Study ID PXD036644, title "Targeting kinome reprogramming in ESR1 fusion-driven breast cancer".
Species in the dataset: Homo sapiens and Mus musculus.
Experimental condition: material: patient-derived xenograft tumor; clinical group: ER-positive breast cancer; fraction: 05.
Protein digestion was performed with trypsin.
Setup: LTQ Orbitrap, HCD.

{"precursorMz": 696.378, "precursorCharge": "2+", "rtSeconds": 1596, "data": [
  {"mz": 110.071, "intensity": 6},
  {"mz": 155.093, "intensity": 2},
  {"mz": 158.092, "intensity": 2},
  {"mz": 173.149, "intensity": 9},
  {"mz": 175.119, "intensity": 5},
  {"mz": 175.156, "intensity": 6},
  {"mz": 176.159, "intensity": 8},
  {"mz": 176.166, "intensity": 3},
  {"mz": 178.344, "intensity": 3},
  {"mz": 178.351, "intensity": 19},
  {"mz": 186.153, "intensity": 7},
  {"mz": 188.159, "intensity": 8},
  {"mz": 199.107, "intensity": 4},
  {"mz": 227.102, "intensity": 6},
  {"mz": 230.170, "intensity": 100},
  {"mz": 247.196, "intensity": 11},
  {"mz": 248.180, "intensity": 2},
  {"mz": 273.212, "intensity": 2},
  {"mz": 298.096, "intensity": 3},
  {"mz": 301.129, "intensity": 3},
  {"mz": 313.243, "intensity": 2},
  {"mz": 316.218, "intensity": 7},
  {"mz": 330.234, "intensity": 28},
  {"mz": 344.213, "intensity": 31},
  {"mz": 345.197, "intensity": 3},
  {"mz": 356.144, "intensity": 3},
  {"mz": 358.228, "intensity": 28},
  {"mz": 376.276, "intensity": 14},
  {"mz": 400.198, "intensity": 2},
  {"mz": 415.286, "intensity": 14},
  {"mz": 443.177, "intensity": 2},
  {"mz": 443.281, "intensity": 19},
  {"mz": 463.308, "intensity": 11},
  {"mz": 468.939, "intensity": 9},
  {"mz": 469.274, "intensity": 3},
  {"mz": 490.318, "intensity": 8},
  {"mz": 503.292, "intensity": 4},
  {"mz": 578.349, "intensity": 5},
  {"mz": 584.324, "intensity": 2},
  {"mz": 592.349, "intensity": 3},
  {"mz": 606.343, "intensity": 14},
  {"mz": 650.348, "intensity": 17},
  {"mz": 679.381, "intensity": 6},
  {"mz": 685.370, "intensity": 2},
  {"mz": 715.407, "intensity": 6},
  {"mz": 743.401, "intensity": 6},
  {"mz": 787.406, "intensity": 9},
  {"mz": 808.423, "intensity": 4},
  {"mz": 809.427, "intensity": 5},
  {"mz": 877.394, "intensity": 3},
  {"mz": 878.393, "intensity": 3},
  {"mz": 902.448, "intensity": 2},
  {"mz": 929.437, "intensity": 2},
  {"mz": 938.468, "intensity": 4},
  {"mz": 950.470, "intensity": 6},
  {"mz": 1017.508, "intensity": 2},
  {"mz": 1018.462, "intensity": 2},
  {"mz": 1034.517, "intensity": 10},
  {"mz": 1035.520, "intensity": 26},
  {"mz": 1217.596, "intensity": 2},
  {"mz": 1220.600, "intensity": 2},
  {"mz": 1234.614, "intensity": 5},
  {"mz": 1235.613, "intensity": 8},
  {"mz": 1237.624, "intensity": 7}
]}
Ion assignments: 376.28 -> y1 +K[+229.1629], 463.31 -> y2 +S, 592.35 -> y3 +E, 679.38 -> y4 +S, 808.42 -> y5 +E, 1034.52 -> y7 +PE, 358.23 -> b1 +[+229.1629]-Q, 584.32 -> b3 +PE, 929.44 -> b6 +ESE, 330.23 -> a1, 230.17 -> whole tag
Best hit: [+229.1629]-QPEESESK[+229.1629]
Confidence: fairly confident
Other candidates: none in contention
Modifications: a TMT 6/10/11-plex tag on the N-terminus and a TMT 6/10/11-plex tag on K8; Share of listed intensity explained: 37%; Backbone bonds with an ion: 6 of 7; Precursor neutral mass: 1390.741 Da